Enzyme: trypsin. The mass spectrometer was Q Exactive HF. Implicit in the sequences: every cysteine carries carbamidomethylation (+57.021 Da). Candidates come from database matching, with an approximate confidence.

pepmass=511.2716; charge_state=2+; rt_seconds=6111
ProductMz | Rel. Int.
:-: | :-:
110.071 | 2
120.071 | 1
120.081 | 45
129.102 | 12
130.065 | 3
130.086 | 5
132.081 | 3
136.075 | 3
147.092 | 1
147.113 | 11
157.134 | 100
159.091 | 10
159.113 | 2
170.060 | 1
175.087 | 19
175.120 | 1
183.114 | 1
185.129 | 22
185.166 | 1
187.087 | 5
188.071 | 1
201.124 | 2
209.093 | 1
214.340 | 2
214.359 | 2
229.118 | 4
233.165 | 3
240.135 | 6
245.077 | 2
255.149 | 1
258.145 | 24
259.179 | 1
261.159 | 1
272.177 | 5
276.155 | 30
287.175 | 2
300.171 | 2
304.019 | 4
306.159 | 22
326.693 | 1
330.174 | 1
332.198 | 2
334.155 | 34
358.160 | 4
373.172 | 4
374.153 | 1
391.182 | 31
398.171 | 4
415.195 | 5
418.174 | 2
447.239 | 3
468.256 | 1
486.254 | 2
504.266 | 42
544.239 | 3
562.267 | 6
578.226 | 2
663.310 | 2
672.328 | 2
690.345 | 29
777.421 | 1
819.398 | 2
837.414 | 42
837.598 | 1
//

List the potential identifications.
AIFWLDEK [secure]

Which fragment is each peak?
157.13  a2
120.08  F immonium
837.41  y6
504.27  y4
334.16  internal FW
391.18  y3
276.16  y2
690.35  y5
258.15  y2-H2O
306.16  internal FW-CO
185.13  b2
129.10  y1-H2O
147.11  y1
159.09  W immonium
562.27  internal FWLD
415.20  internal WLD
272.18  internal WL-CO
130.09  y1-NH3
358.16  internal LDE
229.12  internal LD
373.17  y3-H2O
447.24  internal IFW
544.24  internal WLDE
233.17  internal IF-CO
201.12  internal LD-CO
245.08  internal DE
332.20  b3
300.17  internal WL
486.25  y4-H2O
819.40  y6-H2O
261.16  internal IF
374.15  y3-NH3